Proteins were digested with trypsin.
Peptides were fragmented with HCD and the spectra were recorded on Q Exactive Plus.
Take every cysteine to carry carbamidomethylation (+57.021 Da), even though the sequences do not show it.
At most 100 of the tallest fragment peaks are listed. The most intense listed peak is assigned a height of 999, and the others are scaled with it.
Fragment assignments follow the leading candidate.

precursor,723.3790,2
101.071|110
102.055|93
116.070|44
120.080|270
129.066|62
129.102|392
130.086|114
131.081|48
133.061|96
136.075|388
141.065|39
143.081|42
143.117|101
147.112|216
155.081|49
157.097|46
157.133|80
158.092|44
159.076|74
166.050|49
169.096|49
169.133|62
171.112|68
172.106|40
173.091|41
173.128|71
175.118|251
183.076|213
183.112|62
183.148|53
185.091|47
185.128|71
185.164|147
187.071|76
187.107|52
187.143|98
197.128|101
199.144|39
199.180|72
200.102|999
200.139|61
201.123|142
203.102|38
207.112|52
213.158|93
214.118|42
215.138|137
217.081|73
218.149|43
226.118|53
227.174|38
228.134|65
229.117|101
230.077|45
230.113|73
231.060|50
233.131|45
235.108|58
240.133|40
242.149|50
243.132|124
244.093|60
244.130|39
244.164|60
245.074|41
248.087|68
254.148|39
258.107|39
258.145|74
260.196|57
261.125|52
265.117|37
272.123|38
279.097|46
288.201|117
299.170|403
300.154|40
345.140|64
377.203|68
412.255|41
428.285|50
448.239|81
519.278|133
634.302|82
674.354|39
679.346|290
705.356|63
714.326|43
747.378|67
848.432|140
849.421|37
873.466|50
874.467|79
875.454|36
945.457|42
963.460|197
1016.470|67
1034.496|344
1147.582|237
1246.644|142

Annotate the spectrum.
y1 +K 147.112; y3 +TE 377.203; y4 +A 448.239; y5 +A 519.278; y6 +D 634.302; y8 +TL 848.432; y9 +D 963.460; y10 +A 1034.496; y11 +L 1147.582; y12 +V 1246.644; b2 +AQ 200.102; b3 +V 299.170; b4 +L 412.255; y1-H2O 129.102; y1-NH3 130.086; y2-H2O 258.145; y9-H2O 945.457; y13-NH3^2+ 679.346; b2-NH3 183.076; a2 172.106; internal-AAT-H2O 226.118; internal-AAT 244.130; internal-DAA 258.107; internal-LAD 300.154; imm(Q) 101.071; imm(E) 102.055

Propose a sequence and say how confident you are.
AQVLADTLDAATEK, confident

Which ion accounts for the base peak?
m/z 200.102 is identified as b2, representing the first 2 residues (AQ), charge 1+.

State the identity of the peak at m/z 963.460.
m/z 963.460 corresponds to y9, i.e. the last 9 residues (DTLDAATEK), charge 1+.

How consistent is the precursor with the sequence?
m/z calculated: 723.3777. Resulting error: +1.7 ppm.